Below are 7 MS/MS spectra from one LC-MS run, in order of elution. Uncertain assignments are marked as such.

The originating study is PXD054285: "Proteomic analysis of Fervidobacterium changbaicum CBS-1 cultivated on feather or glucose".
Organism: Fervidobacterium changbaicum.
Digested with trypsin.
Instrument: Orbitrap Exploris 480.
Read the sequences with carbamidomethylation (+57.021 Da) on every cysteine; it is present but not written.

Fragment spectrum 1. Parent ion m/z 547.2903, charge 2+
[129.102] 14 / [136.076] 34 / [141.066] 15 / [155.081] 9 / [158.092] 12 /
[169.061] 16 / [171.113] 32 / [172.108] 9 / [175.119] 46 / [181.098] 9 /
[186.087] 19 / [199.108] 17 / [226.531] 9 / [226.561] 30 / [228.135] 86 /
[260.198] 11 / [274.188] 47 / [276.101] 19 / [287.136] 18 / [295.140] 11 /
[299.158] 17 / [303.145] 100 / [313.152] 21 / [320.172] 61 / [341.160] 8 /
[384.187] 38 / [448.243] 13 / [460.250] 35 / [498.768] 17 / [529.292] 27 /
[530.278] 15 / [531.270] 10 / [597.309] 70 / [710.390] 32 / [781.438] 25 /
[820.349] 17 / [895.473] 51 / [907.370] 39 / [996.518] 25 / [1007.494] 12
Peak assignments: y5 = 597.309, y8 = 895.473, y2 = 274.188, y1 = 175.119, b4 = 384.187, y4 = 460.250, a2 = 171.113, y6 = 710.390, y9 = 996.518, y7 = 781.438, b3 = 313.152, internal NA = 186.087, internal TNA = 287.136, b2 = 199.108, y5^2 = 299.158, y9^2 = 498.768, y8^2 = 448.243, y1-NH3 = 158.092, b3-H2O = 295.140, b2-H2O = 181.098
ID: PTNAIHGEVR (firm)
Modified residues: none | Explained intensity: 51% | Bonds covered: 8 of 9 | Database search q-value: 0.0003 | Protein: NADH-quinone oxidoreductase subunit NuoF (CBS1_03035, A0ABX5QRD5) | Measured neutral mass: 1092.566 Da

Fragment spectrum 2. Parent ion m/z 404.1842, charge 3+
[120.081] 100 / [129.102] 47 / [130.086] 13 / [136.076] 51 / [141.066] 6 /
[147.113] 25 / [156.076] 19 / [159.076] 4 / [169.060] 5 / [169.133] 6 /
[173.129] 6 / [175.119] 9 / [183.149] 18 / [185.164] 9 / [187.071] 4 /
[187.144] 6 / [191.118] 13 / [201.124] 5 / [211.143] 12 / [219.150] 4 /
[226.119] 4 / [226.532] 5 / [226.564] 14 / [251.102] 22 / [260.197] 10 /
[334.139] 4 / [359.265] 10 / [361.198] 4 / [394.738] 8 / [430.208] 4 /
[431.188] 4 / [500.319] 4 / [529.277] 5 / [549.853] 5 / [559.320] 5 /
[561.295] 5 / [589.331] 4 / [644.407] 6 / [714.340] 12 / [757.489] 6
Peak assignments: no assignments
ID: no peptide assigned
Measured neutral mass: 1209.531 Da

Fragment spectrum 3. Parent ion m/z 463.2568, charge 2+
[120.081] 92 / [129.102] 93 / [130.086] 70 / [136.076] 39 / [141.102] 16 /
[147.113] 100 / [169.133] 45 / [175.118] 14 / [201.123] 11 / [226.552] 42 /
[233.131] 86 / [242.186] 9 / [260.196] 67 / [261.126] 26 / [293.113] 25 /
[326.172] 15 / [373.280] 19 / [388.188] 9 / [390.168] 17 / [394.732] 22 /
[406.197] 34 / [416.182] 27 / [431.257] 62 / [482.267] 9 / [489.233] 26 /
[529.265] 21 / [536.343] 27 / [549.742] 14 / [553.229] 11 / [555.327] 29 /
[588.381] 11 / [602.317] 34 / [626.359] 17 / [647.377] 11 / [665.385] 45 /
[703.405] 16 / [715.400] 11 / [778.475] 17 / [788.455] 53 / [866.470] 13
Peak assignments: y1 = 147.113, y1-H2O = 129.102, a2 = 233.131, y1-NH3 = 130.086, y2 = 260.196, parent-CH4SO^2 = 431.257, y5 = 665.385, Y immonium = 136.076, b5-CH4SO = 602.317, internal LEY = 406.197, y4 = 536.343, b4-CH4SO = 489.233, b2 = 261.126, internal EY = 293.113, y3 = 373.280, b3 = 390.168, y6 = 778.475, b3-CH4SO = 326.172, y5-H2O = 647.377, b6-CH4SO = 715.400, b4 = 553.229, y2-H2O = 242.186, internal LEY-H2O = 388.188
ID: M[+15.9949]LEYILK (firm)
Modified residues: oxidation on M1 | Explained intensity: 65% | Bonds covered: 6 of 6 | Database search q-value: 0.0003 | Protein: L-lysine 2,3-aminomutase (ablA, A0ABX5QU99) | Measured neutral mass: 924.499 Da

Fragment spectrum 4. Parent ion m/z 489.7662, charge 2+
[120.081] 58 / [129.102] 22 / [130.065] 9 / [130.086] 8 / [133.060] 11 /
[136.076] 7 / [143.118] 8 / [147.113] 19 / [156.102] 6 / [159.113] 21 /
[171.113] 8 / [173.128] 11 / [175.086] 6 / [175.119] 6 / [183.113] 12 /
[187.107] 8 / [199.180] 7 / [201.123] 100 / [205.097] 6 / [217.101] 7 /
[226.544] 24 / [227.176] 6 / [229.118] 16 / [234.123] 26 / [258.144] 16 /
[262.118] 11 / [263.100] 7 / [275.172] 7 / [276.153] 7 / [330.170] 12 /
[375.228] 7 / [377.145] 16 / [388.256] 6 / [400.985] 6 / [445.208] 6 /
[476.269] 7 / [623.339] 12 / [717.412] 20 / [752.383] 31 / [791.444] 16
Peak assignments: F immonium = 120.081, a2 = 234.123, y1-H2O = 129.102, y6 = 717.412, y1 = 147.113, y2-NH3 = 258.144, b2 = 262.118, y1-NH3 = 130.086, y2 = 275.172, y3 = 388.256
ID: NFSELLQK (firm)
Modified residues: none | Explained intensity: 32% | Bonds covered: 4 of 7 | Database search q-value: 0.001 | Protein: ABC transporter permease (CBS1_04830, A0ABX5QRX3) | Measured neutral mass: 977.518 Da

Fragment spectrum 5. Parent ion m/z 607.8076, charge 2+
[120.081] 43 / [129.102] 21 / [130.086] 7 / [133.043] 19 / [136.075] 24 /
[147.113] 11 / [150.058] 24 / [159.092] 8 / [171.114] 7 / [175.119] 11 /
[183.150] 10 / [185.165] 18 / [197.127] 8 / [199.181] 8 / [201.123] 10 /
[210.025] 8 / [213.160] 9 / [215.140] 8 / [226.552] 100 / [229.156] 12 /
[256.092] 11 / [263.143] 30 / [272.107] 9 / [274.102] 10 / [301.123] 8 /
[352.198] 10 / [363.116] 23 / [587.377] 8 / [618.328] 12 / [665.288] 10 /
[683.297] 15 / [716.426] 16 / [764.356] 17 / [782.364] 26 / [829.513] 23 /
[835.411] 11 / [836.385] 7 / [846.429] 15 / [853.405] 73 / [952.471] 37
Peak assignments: b8 = 853.405, b9 = 952.471, y2 = 263.143, b7 = 782.364, y1 = 150.058, b7-H2O = 764.356, b6 = 683.297, b3 = 352.198, b6-H2O = 665.288
ID: THLDESVAVIM (firm)
Modified residues: none | Explained intensity: 33% | Bonds covered: 6 of 10 | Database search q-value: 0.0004 | Protein: Probable glycine dehydrogenase (decarboxylating) subunit 2 (gcvPB, A0ABX5QRC0) | Measured neutral mass: 1213.601 Da

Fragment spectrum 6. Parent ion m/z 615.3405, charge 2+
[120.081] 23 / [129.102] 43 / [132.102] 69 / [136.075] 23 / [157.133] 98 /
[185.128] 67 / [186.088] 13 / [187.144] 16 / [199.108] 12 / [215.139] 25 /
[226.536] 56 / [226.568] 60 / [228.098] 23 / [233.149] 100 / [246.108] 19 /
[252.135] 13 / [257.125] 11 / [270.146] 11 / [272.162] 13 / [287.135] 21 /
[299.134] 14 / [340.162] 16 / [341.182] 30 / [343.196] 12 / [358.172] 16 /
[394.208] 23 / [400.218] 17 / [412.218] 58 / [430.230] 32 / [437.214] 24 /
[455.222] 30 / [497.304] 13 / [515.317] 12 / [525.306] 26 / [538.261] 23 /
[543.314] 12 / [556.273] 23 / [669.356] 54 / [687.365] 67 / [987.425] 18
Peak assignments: y2 = 233.149, a2 = 157.133, y1 = 132.102, y8 = 687.365, b2 = 185.128, b5-H2O = 412.218, y8-H2O = 669.356, b5 = 430.230, internal PTAGGA = 455.222, b6-H2O = 525.306, y2-H2O = 215.139, internal SGT-H2O = 228.098, internal TAGG = 287.135, internal SGT = 246.108, y5-H2O = 400.218, b3 = 272.162, internal AGG = 186.088, internal PTA-H2O = 252.135, internal PT = 199.108, a6 = 515.317, y4-H2O = 343.196, b6 = 543.314, internal AGGA = 257.125, internal PTA = 270.146
ID: ALSGTLPTAGGATL (good)
Modified residues: none | Explained intensity: 66% | Bonds covered: 6 of 13 | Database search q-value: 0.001 | Protein: Peptidase S8 (CBS1_04240, A0ABX5QRB4) | Measured neutral mass: 1228.666 Da

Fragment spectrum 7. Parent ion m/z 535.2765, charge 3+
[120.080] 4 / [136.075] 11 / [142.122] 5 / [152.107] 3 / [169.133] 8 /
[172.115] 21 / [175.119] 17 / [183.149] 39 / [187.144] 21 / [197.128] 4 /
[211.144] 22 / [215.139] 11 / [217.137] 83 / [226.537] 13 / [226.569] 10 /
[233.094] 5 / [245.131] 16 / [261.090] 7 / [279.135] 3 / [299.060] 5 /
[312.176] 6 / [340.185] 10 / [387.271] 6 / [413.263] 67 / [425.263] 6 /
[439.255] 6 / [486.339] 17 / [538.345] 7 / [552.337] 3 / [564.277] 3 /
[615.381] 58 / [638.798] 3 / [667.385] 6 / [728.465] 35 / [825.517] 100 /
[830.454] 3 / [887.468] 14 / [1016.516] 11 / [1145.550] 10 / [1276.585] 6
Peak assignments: a2 = 187.144, y1 = 175.119, y7 = 887.468, y8 = 1016.516, b2 = 215.139, Y immonium = 136.075, y9 = 1145.550, y4 = 538.345, y5 = 667.385, y2 = 312.176, y10 = 1276.585, y3 = 425.263, b2-H2O = 197.128, y6 = 830.454, y10^2 = 638.798, y9-H2O^2 = 564.277
ID: LTIMEEGYELIHR (firm)
Modified residues: none | Explained intensity: 20% | Bonds covered: 11 of 12 | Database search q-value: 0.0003 | Protein: 4Fe-4S dicluster domain-containing protein (CBS1_09600, A0ABX5QU33) | Measured neutral mass: 1602.808 Da